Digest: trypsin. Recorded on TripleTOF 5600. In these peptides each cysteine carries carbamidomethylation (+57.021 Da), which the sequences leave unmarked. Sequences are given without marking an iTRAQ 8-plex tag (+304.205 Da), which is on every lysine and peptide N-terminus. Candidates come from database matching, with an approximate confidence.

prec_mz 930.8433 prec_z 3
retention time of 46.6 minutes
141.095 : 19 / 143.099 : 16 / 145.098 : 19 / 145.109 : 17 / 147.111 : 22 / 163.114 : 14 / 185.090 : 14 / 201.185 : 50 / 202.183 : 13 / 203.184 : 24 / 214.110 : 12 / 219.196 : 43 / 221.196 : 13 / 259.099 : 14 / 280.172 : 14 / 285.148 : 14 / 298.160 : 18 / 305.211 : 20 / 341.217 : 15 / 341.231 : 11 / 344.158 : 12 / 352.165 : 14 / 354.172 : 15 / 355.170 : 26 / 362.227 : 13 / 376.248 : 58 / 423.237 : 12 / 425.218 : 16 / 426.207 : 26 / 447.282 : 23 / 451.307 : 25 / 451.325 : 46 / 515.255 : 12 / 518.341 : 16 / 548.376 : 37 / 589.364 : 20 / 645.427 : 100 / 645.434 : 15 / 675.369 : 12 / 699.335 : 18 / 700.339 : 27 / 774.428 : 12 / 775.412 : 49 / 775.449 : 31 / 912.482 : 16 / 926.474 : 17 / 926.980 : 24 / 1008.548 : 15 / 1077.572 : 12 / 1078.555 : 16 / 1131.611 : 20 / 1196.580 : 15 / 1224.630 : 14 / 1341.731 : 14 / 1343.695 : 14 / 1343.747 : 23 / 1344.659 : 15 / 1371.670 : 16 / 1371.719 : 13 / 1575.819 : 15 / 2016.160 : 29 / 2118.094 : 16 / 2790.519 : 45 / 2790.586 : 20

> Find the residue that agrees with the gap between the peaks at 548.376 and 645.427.
Gap of 97.051 observed, consistent with residue mass 97.053 for proline (P).

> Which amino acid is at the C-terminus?
K (lysine).

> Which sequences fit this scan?
AAAAADPDRVVFSFEFFPPK (99%)

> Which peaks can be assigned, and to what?
645.427 → y3
376.248 → b1
775.412 → b6
451.325 → y1
548.376 → y2
926.980 → b15 2+ isotope
447.282 → b2
305.211 → intact tag
589.364 → b4
926.474 → b15 2+
1008.548 → y14 2+
1575.819 → b13
1341.731 → b11

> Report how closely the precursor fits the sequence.
Theoretical m/z 930.8407; mass error +2.8 ppm.

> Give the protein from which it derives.
Methylenetetrahydrofolate reductase (Ahy_A01g003736, A0A445ETR1), residues 9 to 28; number of other genes with the same peptide: 1.

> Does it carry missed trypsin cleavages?
Yes; the enzyme missed 1, after R9.